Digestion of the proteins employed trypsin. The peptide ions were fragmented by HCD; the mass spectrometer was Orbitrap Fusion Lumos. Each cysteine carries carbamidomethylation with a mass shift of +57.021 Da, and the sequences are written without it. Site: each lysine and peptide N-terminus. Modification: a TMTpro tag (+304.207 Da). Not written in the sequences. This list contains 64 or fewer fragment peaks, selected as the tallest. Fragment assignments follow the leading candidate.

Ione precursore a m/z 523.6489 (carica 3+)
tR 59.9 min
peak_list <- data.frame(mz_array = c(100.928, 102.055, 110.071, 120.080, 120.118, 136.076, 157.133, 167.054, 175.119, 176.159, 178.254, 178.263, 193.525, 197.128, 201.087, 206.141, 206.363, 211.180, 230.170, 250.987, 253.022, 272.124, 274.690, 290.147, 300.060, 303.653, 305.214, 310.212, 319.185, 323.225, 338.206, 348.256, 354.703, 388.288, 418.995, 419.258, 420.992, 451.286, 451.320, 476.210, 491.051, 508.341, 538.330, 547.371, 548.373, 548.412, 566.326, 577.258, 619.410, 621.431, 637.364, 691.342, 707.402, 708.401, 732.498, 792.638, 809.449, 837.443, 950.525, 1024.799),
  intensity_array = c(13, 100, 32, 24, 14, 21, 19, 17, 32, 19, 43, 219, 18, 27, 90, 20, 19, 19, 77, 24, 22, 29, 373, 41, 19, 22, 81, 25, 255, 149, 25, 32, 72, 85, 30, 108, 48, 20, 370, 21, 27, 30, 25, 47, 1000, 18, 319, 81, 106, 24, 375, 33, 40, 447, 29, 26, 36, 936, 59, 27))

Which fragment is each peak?
548.373 y_2, 837.443 b_5, 708.401 b_4, 637.364 b_3, 274.690 y_2^2, 451.320 y_1, 566.326 b_2, 419.258 b_1, 619.410 y_3, 102.055 immonium E, 201.087 int AE, 305.214 tag ion, 950.525 b_6, 809.449 a_5, 732.498 y_4, 272.124 int AAE, 310.212 y_3^2, 538.330 a_2, 120.080 immonium F

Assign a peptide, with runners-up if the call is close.
NFAAELAPK, very strong

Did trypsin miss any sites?
It has none.

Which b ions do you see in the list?
b1, b2, b3, b4, b5 and b6.